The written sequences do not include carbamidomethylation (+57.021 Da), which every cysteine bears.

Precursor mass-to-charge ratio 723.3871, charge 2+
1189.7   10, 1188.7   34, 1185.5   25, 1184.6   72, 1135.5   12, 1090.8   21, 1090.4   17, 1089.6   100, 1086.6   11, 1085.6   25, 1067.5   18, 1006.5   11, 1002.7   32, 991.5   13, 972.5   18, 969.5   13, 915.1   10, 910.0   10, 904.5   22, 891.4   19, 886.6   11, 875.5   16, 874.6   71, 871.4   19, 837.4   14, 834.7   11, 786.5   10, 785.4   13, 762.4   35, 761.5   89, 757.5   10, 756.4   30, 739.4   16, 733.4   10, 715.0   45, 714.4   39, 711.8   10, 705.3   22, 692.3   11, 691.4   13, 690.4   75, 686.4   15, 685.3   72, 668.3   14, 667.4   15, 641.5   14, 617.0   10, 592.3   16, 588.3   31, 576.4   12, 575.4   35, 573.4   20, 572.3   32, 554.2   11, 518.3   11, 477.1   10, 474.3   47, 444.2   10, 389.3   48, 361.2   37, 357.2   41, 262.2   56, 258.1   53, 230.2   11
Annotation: y2 at 262.2; y3 at 361.2; y4 at 474.3; y5 at 575.4; y6 at 690.4; y7 at 761.5; y8 at 874.6; y9 at 1002.7; y10 at 1089.6; y11 at 1188.7; b2 at 258.1; b3 at 357.2; b4 at 444.2; b5 at 572.3; b6 at 685.3; b7 at 756.4; b8 at 871.4; b9 at 972.5; b10 at 1085.6; b11 at 1184.6; b5-H2O at 554.2; b6-H2O at 667.4; b7-NH3 at 739.4; b10-H2O at 1067.5; a2 at 230.2; p-H2O++ at 714.4; y5 iso1 at 576.4; b6 iso1 at 686.4; y6 iso1 at 691.4; b7 iso1 at 757.5; y7 iso1 at 762.4; y8 iso1 at 875.5; b10 iso1 at 1086.6; b11 iso1 at 1185.5; y11 iso1 at 1189.7
Suggested sequence: AWVSQLADTLVSR (prob. 0.99)
Modified residues: none; Calculated monoisotopic mass: 1444.7674 Da; Error: -5.4 ppm; Explained intensity: 72%; Backbone bonds with an ion: 10 of 12; Protein: Nudix hydrolase domain-containing protein (AB1Y20_000081, A0AB34K7Y6); Protein's organism: Prymnesium parvum; Precursor neutral mass: 1444.760 Da; Residues whose order the peaks leave open: A1-W2, S12-R13

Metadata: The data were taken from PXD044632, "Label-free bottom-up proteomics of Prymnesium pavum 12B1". Material from Prymnesium parvum was analysed. Sample conditions: strain: 12B1; material: lyophilized cell pellet; extract: tryptic peptides (urea/SDS lysate). The enzyme used for digestion was trypsin. Spectra were acquired by CID fragmentation; the instrument was Orbitrap Fusion. Fragment m/z values are accurate only to about 0.5.